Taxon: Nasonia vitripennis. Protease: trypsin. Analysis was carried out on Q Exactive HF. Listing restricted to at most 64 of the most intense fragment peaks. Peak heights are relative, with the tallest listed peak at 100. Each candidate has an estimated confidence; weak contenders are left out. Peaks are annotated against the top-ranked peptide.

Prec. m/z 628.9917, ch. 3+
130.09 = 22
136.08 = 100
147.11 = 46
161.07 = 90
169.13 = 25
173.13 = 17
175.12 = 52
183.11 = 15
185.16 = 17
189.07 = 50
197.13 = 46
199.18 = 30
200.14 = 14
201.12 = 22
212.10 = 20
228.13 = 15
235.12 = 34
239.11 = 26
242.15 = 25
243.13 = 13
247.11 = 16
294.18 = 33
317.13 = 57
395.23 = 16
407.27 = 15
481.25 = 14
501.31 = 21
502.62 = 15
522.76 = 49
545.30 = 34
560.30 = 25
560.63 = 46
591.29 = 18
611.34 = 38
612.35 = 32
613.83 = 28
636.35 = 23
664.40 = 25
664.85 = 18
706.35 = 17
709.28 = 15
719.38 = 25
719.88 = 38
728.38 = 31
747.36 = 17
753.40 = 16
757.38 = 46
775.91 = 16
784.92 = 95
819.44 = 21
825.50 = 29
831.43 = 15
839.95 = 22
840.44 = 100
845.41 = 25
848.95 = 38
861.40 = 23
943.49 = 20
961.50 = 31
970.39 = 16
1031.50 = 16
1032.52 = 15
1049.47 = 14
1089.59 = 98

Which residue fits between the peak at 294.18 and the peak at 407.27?
Subtraction gives 113.09, which matches the residue mass of leucine or isoleucine (L/I) (113.08).

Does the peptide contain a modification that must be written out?
No, there is none to report.

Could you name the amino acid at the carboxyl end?
K, that is, lysine.

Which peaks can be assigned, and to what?
130.09  y1-NH3
147.11  y1
161.07  a2
189.07  b2
212.10  int. PN
235.12  int. HP
239.11  int. TH
242.15  int. QL
243.13  int. EL
294.18  y2
317.13  b3
407.27  y3
545.30  y9++
613.83  y10++
664.40  y5
719.38  y12-H2O++
719.88  y12-H2O++ M+1
728.38  y12++
775.91  y13-H2O++
784.92  y13++
839.95  y14-H2O++
840.44  y14-NH3++
848.95  y14++
1089.59  y9

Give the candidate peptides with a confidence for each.
GMQLQTHPNVDKELFK
Estimated confidence: firm, 99%

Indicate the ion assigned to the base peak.
It is y14-NH3++ at m/z 840.44: the last 14 residues (QLQTHPNVDKELFK), charge 2+ after loss of ammonia.

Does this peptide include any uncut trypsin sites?
1, namely after K12.

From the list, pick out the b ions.
b2 and b3.